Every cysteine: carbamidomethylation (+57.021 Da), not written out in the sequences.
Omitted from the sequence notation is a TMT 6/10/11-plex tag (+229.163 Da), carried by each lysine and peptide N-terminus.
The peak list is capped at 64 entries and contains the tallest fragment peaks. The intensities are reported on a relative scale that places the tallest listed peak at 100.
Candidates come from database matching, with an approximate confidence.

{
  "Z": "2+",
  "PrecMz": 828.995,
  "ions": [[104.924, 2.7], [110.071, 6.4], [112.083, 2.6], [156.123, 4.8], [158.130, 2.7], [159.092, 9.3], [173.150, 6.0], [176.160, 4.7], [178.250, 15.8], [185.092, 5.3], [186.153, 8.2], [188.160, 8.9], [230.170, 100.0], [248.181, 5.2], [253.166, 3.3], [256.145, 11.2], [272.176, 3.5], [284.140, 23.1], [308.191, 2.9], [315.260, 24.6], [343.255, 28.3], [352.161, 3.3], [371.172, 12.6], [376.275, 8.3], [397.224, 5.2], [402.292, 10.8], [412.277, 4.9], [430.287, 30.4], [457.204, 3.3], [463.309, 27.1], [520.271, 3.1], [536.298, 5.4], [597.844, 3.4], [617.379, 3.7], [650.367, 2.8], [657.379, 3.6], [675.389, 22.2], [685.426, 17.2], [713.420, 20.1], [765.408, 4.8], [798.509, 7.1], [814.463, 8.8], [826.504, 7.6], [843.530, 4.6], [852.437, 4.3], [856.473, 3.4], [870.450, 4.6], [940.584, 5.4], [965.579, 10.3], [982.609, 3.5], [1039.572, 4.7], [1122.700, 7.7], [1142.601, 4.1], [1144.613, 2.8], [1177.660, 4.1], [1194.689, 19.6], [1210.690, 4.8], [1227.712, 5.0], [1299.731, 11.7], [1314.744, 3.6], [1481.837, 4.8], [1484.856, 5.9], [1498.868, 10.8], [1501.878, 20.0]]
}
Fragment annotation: 376.275 y1, 463.309 y2, 675.389 y4, 1227.712 y8, 1314.744 y9, 343.255 b1, 430.287 b2, 713.420 b4, 826.504 b5, 982.609 b6, 1194.689 b8, 597.844 b8++, 657.379 y4-H2O, 814.463 y5-NH3, 1210.690 y8-NH3, 412.277 b2-H2O, 965.579 b6-NH3, 1177.660 b8-NH3, 315.260 a1, 402.292 a2, 685.426 a4, 798.509 a5, 185.092 internal SP, 256.145 internal PW-CO, 284.140 internal PW, 371.172 internal SPW, 397.224 internal PWI, 765.408 internal PWIRPD, 159.092 imm W, 230.170 intact tag
Best match: LSPWIRPDSK (99%)
Modified residues: only the fixed ones | Elemental formula: C71[13C]8H127N17[15N]2O19 | Theoretical neutral mass: 1655.9765 Da | Share of listed intensity explained: 70% | Bond coverage: 7 of 9 | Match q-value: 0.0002 | Protein: Protein arginine N-methyltransferase 5 (PRMT5, O14744) | Protein positions: 86-95 | Protein's organism: Homo sapiens | Observed mass: 1655.975 Da | Residues the ladder does not order: P3-W4, P7-D8

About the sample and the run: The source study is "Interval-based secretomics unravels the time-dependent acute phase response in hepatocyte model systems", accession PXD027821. Organism: Homo sapiens. Conditions of this sample: material: secretome (cell culture supernatant). Peptides were produced with trypsin as the protease. Instrument used: Q Exactive.